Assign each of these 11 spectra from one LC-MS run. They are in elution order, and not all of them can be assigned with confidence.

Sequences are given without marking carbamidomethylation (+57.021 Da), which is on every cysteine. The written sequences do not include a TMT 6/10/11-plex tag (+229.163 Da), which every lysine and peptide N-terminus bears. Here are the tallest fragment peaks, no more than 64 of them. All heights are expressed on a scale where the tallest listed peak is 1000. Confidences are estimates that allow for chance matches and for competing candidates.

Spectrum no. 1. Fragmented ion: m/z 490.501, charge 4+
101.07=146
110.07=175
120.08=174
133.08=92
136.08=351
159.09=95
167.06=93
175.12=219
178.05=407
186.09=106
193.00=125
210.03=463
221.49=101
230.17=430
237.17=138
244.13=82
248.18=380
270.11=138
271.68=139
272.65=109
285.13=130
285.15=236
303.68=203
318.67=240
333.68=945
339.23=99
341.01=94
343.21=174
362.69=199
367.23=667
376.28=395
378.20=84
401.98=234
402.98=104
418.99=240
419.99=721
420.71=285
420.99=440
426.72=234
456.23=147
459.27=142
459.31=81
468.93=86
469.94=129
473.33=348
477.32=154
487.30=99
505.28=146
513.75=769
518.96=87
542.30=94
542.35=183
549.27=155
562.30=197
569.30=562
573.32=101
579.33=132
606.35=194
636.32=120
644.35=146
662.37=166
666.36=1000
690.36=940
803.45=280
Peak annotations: Imm-Q at 101.07, Imm-H at 110.07, Imm-F at 120.08, intact tag at 230.17, int. PGD at 270.11, y3-CH4SO^2+ at 271.68, y3^2+ at 303.68, b4^2+ at 318.67, a1 at 339.23, b1 at 367.23, y1 at 376.28, b6^2+ at 420.71, b7^2+ at 456.23, y2 at 459.31, b8^2+ at 513.75, y3-CH4SO at 542.35, b9^2+ at 549.27, y3 at 606.35, b4 at 636.32
Suggested sequence: HPGDFGADAQGAM[Oxidation]T[Dehydrated]K - 85%; alternatively anything else - 15%
Formula: C79[13C]8H133N21[15N]2O26S
Calculated monoisotopic mass: 1957.9722 Da
Precursor neutral mass: 1957.975 Da

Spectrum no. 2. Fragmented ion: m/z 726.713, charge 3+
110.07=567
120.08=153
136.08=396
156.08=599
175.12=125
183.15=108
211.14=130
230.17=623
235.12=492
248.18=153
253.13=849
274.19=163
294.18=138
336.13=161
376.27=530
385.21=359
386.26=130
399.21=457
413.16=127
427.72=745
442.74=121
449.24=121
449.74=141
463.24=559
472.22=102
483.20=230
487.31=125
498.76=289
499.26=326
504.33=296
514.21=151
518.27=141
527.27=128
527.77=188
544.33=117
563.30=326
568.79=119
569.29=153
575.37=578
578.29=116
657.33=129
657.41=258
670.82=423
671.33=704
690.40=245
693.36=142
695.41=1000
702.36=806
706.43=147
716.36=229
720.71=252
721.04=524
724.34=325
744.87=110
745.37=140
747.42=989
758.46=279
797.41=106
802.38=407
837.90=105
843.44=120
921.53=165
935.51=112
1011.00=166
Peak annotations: Imm-H at 110.07, Imm-F at 120.08, Imm-Y at 136.08, intact tag at 230.17, y1 at 376.27, b2 at 386.26, y6^2+ at 442.74, b3 at 487.31, y2 at 504.33, b4 at 544.33, y3 at 575.37, b5 at 657.41, y4 at 690.40, b11^2+ at 716.36, prec-H2O^3+ at 720.71, prec-NH3^3+ at 721.04, b12^2+ at 744.87, b12^2+ isotope at 745.37, y5 at 747.42, b6 at 758.46, b13^2+ at 802.38, b14^2+ at 837.90, b7 at 921.53
Suggested sequence: GVTGLTYFD[Dehydrated]EHGDAQK - 50%; alternatively GVTGLTYFDE[Dehydrated]HGDAQK - 35%
Positional isomers that this scan does not fully resolve.
Precursor neutral mass: 2177.117 Da

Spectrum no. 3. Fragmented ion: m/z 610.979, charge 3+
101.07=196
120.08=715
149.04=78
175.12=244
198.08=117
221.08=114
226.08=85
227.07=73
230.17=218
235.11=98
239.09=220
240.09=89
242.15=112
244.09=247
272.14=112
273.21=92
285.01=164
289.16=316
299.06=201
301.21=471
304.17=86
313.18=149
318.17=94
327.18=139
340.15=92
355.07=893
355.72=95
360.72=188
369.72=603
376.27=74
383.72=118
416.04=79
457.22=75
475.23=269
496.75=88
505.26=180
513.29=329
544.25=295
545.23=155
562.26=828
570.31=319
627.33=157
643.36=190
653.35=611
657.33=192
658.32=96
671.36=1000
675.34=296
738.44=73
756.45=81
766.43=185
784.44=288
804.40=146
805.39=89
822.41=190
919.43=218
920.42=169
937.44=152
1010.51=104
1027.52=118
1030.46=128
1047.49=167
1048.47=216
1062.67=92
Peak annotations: no assignments
Suggested sequence: no confident match
Precursor neutral mass: 1829.915 Da

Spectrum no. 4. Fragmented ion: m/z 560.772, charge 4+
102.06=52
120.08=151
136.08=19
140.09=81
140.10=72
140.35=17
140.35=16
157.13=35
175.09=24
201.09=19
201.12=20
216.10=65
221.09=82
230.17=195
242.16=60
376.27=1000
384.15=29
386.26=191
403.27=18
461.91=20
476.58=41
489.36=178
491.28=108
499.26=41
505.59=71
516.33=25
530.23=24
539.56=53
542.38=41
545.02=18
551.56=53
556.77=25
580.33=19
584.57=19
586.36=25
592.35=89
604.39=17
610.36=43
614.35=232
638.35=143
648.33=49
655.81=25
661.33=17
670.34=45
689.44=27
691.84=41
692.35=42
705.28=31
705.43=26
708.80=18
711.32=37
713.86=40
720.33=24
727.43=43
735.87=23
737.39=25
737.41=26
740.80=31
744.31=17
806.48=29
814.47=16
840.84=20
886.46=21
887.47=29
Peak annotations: Imm-E at 102.06, Imm-F at 120.08, int. AE at 201.09, intact tag at 230.17, y1 at 376.27, y2 at 489.36, b3 at 491.28, y3-H2O at 542.38, y9^2+ at 556.77, a4 at 610.36, b4 at 638.35, y4 at 689.44, b5 at 737.41
Suggested sequence: GFGFVEM[Oxidation]DDAGAAEAIK with a calcium ion in place of two protons (+37.947 Da) (unlocalised) - 40%; alternatively anything else - 60%
Precursor neutral mass: 2239.059 Da

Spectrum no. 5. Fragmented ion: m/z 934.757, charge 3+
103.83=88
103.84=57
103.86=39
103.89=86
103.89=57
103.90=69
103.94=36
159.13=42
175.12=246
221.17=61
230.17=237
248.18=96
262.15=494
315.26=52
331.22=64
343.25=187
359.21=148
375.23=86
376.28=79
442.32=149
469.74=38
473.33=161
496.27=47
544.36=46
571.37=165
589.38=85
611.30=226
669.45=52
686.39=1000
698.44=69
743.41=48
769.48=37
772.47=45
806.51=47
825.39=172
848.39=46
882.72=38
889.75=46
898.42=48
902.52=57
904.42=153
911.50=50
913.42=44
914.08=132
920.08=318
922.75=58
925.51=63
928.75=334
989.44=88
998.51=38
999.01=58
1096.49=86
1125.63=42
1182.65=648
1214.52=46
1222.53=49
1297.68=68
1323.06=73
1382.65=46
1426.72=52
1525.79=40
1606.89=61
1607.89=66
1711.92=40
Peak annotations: y1 at 175.12, intact tag at 230.17, a1 at 331.22, b1 at 359.21, y3 at 375.23, b6^2+ at 469.74, b2 at 496.27, b3 at 611.30, b5 at 825.39, prec-H2O^3+ at 928.75, y19^2+ at 989.44, y21^2+ at 1096.49, b21^2+ at 1214.52, y23^2+ at 1222.53
Suggested sequence: EHDVDILMVGGGMGNCGAAFETVR with a calcium ion in place of two protons (+37.947 Da); the site is not settled - 40%; alternatively anything else - 60%
Precursor neutral mass: 2801.249 Da

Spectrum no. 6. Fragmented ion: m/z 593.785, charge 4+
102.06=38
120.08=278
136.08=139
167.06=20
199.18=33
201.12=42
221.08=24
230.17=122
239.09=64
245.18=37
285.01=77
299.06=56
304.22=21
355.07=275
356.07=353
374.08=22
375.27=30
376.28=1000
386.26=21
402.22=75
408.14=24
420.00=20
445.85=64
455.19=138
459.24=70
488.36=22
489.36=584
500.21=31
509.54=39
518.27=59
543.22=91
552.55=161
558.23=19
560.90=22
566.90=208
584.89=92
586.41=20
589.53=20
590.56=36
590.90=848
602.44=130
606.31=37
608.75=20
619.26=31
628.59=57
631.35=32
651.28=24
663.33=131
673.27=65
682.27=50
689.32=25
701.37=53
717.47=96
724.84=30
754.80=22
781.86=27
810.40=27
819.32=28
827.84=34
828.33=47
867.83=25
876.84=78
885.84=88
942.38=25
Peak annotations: Imm-E at 102.06, Imm-F at 120.08, Imm-Y at 136.08, intact tag at 230.17, y2^2+ at 245.18, y1 at 376.28, b2 at 402.22, int. YED at 408.14, b3 at 459.24, y2 at 489.36, prec-NH3^4+ at 589.53, y3 at 602.44, b4 at 606.31, b5 at 663.33, y10^2+ at 689.32, y4 at 717.47, y11^2+ at 724.84, y12^2+ at 781.86, b6 at 810.40
Suggested sequence: GDGFGFNAGSGEYEDLIK with a calcium ion in place of two protons (+37.947 Da) (unlocalised) - 90%
Precursor neutral mass: 2371.111 Da

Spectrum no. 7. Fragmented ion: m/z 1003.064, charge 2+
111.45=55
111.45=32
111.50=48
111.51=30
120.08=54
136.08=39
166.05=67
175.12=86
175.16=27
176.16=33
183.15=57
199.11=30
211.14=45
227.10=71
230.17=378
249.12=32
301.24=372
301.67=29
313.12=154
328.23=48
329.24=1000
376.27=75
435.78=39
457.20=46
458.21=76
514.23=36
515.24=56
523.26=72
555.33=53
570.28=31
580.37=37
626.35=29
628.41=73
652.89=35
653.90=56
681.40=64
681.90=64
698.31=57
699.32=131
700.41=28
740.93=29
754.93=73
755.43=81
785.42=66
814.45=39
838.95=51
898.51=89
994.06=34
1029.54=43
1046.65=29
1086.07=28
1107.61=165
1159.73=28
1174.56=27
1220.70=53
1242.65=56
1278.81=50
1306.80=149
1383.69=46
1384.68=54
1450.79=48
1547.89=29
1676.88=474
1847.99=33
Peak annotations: y1 at 175.12, int. LP-CO at 183.15, int. PE-CO at 199.11, int. LP at 211.14, int. PE at 227.10, intact tag at 230.17, a1 at 301.24, b1 at 329.24, b3 at 555.33, int. PETEL at 570.28, y6 at 628.41, b5 at 785.42, y16^2+ at 838.95, b6 at 898.51, prec-H2O^2+ at 994.06, y11 at 1107.61, y12 at 1220.70, y14 at 1450.79, y16 at 1676.88
Suggested sequence: VPETELPD[Dehydrated]GVEIGAVLR - 25%; alternatively VPETELPDGVE[Dehydrated]IGAVLR - 15%; alternatively anything else - 60%
Positional isomers that this scan does not fully resolve.
Precursor neutral mass: 2004.113 Da

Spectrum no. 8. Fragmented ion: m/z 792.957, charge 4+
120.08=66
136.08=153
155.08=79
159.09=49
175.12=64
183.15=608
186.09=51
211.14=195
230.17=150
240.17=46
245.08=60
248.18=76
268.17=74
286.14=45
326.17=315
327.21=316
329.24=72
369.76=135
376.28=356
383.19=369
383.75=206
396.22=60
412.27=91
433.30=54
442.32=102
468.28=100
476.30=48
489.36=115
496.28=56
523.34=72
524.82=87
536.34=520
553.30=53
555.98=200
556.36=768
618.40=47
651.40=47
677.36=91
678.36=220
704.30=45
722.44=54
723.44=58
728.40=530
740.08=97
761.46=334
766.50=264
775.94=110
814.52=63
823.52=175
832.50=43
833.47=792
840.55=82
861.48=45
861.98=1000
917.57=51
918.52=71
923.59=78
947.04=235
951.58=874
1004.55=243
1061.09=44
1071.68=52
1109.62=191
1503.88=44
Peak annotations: int. GP at 155.08, int. PL-CO at 183.15, int. GQ at 186.09, int. PL at 211.14, intact tag at 230.17, int. PLG at 268.17, int. IDG at 286.14, int. PID at 326.17, b1 at 329.24, y1 at 376.28, int. PIDG at 383.19, int. PLGQ at 396.22, b2 at 442.32, y2 at 489.36, int. PIDGL at 496.28, y7^2+ at 536.34, int. PIDGLG at 553.30, y13^3+ at 555.98, b3 at 556.36, y3 at 618.40, y11^2+ at 728.40, y19^3+ at 740.08, b5 at 766.50, y12-H2O^2+ at 775.94, y5 at 814.52, b6 at 823.52, y13^2+ at 833.47, y14^2+ at 861.98, y15^2+ at 918.52, a7 at 923.59, y16^2+ at 947.04, b7 at 951.58, y17^2+ at 1004.55, y18^2+ at 1061.09, y7 at 1071.68, y19^2+ at 1109.62, b13 at 1503.88
Suggested sequence: VINPLGQPIDGLGPIEAS[Dehydrated]DTRPVELK - 35%; alternatively VINPLGQPIDGLGPIEASD[Dehydrated]TRPVELK - 30%; alternatively VINPLGQPIDGLGPIE[Dehydrated]ASDTRPVELK - 20%
Positional isomers that this scan does not fully resolve.
Precursor neutral mass: 3167.799 Da

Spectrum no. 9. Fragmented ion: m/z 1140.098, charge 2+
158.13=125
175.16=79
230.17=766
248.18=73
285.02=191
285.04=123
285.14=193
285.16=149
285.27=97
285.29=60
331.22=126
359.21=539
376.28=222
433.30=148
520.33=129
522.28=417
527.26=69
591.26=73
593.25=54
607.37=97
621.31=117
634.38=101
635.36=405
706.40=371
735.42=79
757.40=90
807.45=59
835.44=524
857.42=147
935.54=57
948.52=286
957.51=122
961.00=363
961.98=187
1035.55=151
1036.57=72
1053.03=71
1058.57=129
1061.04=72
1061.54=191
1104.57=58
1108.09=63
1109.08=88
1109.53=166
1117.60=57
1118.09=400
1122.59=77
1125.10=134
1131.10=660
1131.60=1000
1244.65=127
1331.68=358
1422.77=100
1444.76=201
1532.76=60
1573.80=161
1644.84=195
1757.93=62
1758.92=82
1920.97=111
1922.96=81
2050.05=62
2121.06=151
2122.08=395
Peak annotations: no assignments
Suggested sequence: no confident match
Precursor neutral mass: 2278.181 Da

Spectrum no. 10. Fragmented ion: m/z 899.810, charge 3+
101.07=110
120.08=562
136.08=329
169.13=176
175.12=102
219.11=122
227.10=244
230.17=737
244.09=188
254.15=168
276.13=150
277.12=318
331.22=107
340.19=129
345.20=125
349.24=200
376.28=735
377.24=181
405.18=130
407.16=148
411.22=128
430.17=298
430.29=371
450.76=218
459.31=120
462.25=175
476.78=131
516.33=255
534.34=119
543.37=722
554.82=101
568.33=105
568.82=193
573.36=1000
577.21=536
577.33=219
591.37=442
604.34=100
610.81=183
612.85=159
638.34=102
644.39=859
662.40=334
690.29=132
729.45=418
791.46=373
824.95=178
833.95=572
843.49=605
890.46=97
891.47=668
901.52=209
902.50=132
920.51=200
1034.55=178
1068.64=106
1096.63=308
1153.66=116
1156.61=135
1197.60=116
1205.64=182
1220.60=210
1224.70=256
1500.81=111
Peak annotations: no assignments
Suggested sequence: not identified
Precursor neutral mass: 2696.408 Da

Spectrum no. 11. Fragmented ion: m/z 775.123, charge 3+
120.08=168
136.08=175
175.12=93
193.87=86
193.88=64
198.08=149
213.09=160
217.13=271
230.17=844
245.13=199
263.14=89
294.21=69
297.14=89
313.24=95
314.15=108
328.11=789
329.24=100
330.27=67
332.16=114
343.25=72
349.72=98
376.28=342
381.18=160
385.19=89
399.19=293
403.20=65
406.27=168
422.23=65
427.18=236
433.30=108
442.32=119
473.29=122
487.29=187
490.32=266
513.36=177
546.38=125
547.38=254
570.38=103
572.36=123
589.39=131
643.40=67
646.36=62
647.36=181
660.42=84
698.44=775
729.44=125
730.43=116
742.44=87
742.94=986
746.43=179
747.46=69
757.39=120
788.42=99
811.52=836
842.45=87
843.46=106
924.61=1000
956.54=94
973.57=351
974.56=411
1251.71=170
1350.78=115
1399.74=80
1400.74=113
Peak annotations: Imm-F at 120.08, int. PD at 213.09, int. PF-CO at 217.13, intact tag at 230.17, int. PF at 245.13, int. PFS[Dehydrated] at 314.15, int. PDD at 328.11, b1 at 329.24, y1 at 376.28, int. PFS[Dehydrated]A at 385.19, int. PDDV at 427.18, b2 at 442.32, y2-NH3 at 473.29, y7^2+ at 487.29, y2 at 490.32, b3 at 513.36, b4 at 570.38, y3-NH3 at 572.36, y3 at 589.39, y4-NH3 at 643.40, y4 at 660.42, b5 at 698.44, y5 at 729.44, b6 at 811.52, b7 at 924.61, y7-NH3 at 956.54, y7 at 973.57, b10 at 1251.71, b11 at 1350.78, y11 at 1399.74, y11 isotope at 1400.74
Suggested sequence: VIAGQLLPDDVPFS[Dehydrated]AVNK - 85%; alternatively anything else - 15%
Formula: C102[13C]8H177N23[15N]2O29
Calculated monoisotopic mass: 2322.3353 Da
Precursor neutral mass: 2322.347 Da

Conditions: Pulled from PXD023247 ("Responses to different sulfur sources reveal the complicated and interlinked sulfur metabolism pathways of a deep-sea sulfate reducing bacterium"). The analysed material came from Oceanidesulfovibrio marinus. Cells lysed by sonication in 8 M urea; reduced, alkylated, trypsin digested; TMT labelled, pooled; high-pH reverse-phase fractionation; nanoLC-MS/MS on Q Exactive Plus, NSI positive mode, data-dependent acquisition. Recorded for this sample: run type: fraction series; strain: CS1; material: cells. Peptides were generated by digestion with trypsin. Peptides were fragmented with HCD and the spectra were recorded on Q Exactive Plus.